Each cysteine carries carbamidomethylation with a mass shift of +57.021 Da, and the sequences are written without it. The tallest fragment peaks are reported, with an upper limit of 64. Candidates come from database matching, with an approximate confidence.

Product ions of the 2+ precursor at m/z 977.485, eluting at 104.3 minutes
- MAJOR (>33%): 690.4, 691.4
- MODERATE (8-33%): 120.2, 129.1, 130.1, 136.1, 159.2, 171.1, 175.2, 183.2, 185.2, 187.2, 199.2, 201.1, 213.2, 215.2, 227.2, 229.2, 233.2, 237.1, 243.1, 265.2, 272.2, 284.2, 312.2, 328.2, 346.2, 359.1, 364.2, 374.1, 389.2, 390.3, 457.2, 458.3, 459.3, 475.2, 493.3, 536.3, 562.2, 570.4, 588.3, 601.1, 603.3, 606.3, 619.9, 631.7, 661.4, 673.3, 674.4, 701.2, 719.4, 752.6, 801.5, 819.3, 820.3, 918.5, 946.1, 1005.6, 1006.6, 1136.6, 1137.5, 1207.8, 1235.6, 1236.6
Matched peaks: y(4) 389.2 | y(5) +F 536.3 | y(7) +PG 690.4 | y(8) +E 819.3 | y(9) +V 918.5 | y(10) +S 1005.6 | y(11) +M 1136.6 | y(12) +V 1235.6 | b(4) 493.3 | b(5) +L 606.3 | b(6) +L 719.4 | y(1)-H2O 129.1 | y(7)-NH3 673.3 | b(3)-H2O 374.1 | b(4)-H2O 475.2 | b(5)-H2O 588.3 | b(6)-H2O 701.2 | a(3) 364.2 | y(8)-H2O or b(7)-NH3 801.5 | imm. F 120.2 | y(7) iso1 691.4 | y(11) iso1 1137.5 | y(12) iso1 1236.6
Best match: EFDTLLVMSVEPGFGGQK
ID confidence: 99%
Other candidates: n/a
Elemental formula: C88H136N20O28S; Intensity explained: 42%; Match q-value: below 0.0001

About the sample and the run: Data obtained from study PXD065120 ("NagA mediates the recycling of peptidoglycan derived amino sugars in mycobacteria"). Sample from Mycolicibacterium smegmatis. Conditions of this sample: material: whole cells; medium: Middlebrook 7H9; time: mid-exponential phase (OD600 0.8); genotype: nagA deletion mutant. Enzymatic digestion was performed using trypsin. Measured on Orbitrap Fusion. Fragment masses are of low resolution, good to about 0.5 m/z.